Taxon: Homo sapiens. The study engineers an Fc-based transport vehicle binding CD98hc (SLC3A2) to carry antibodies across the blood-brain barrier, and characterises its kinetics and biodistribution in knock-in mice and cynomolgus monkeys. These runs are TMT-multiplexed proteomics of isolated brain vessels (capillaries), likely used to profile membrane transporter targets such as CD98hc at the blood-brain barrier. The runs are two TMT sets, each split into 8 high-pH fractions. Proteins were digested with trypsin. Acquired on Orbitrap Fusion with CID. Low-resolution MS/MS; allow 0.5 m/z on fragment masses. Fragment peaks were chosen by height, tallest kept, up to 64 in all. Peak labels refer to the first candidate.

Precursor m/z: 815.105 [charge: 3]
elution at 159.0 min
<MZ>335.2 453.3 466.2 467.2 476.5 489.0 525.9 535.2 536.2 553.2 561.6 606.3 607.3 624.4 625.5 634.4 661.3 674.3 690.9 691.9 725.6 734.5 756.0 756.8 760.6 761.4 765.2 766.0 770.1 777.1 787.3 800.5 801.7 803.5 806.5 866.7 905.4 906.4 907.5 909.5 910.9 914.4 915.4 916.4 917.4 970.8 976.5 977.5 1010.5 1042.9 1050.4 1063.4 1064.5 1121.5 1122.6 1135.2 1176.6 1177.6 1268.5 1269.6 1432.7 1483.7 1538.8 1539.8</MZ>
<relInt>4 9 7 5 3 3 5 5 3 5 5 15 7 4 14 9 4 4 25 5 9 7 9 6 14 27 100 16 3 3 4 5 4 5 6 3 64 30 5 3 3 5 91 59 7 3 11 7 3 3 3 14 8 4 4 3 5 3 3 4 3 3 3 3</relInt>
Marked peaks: {"661.3": "y6", "905.4": "y8 +PF", "453.3": "y8++", "976.5": "y9 +A", "1063.4": "y10 +S", "1176.6": "y11 +L", "624.4": "y12++ +A", "765.2": "y15++ +PPS", "674.3": "b4", "787.3": "b5 +L", "915.4": "b6 +Q", "634.4": "b10++", "690.9": "b11++ +L", "734.5": "b12++ +S", "1538.8": "b13 +A", "1135.2": "b20++", "756.0": "y15-H2O++", "625.5": "b10-H2O++", "725.6": "b12-H2O++", "761.4": "b13-H2O++ or b13-NH3++", "906.4": "y8 isotope", "916.4": "b6 isotope", "977.5": "y9 isotope", "1064.5": "y10 isotope", "1177.6": "y11 isotope", "1539.8": "b13 isotope"}
Sequences that fit:
1. (tmt)-SIEDLQPPSALSAPFTNSLAR | 99%
PTMs: a TMT 6/10/11-plex tag on the N-terminus
Theoretical neutral mass: 2442.2957 Da
Backbone bonds with an ion: 10 of 20
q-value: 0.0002
Protein's organism: Homo sapiens
Measured neutral mass: 2442.293 Da
Order not shown by the fragments: S1-D4, P7-S9, P14-F15, T16-A20